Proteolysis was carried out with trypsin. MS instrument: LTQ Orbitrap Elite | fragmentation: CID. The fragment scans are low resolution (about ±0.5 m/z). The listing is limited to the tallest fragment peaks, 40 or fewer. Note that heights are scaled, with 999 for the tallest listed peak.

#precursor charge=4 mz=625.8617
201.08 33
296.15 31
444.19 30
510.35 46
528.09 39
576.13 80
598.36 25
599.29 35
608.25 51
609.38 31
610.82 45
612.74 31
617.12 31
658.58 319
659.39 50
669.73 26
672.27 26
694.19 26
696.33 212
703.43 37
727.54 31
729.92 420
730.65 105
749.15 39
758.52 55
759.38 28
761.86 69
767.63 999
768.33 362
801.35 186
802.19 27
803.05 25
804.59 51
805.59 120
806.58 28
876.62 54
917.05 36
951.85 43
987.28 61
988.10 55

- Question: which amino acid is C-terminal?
  It is lysine (K).

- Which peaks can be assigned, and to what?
  758.52  y14++
696.33  y20+++
729.92  y21+++
767.63  y22+++
201.08  b2
528.09  b5
599.29  b6
296.15  b3-H2O
658.58  y19+++ or y6
801.35  b16++ or y23+++

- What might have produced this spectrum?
  VTITIAADSIETAVKSELVNVAKK
Certainty: near certain, 99%

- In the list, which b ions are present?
  b2, b5 and b6.

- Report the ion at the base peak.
  The signal at m/z 767.63 corresponds to y22+++, namely the last 22 residues (ITIAADSIETAVKSELVNVAKK), charge 3+.

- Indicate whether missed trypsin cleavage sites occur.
  The missed-cleavage count is 2, with no cut after K15 and K23.